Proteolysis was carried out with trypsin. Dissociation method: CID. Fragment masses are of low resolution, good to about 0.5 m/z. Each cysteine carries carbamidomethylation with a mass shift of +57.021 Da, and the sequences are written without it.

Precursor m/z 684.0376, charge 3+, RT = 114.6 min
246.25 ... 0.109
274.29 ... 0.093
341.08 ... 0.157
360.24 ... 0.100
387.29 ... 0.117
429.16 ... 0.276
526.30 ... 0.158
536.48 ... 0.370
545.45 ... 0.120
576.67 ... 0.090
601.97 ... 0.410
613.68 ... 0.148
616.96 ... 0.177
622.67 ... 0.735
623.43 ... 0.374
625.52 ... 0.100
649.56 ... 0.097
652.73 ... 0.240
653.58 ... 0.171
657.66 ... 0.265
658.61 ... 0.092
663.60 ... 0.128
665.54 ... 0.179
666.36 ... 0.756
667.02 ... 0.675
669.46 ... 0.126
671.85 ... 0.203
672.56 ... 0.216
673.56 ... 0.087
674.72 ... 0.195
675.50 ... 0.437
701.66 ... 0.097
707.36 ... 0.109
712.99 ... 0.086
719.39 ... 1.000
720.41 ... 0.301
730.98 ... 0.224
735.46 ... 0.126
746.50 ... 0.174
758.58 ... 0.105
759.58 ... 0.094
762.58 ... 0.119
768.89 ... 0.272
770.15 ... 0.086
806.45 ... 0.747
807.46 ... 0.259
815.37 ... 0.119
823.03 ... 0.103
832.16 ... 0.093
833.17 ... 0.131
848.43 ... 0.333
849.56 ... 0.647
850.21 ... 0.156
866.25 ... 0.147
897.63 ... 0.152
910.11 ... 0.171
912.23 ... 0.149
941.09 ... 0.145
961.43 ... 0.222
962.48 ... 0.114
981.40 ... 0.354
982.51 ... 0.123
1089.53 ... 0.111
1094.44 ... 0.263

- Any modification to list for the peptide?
  No, none to report.

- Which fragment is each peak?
  y7 at 719.39 | y7++ at 360.24 | y8 at 848.43 | y9 at 961.43 | y12++ at 622.67 | y13++ at 672.56 | b6 at 707.36 | b7 at 806.45 | b10 at 1089.53 | b10++ at 545.45 | b11++ at 601.97 | b12++ at 666.36 | b14++ at 758.58 | b15++ at 832.16 | b17++ at 910.11 | b10-H2O++ at 536.48 | b15-H2O++ at 823.03 | y7 isotope at 720.41 | b7 isotope at 807.46 | y9 isotope at 962.48

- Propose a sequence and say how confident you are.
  {"VHVEEIVPSVIEPSFGVGR": "99%"}

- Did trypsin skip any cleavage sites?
  It has none.

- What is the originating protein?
  Glycine--tRNA ligase (CGI_10023418, K1QBV3), residues 518 to 536 (shared; other genes: 4).

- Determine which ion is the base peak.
  You are looking at y7 at m/z 719.39, which corresponds to the last 7 residues (PSFGVGR), charge 1+.

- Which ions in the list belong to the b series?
  b6, b7, b10, b11, b12, b14, b15 and b17.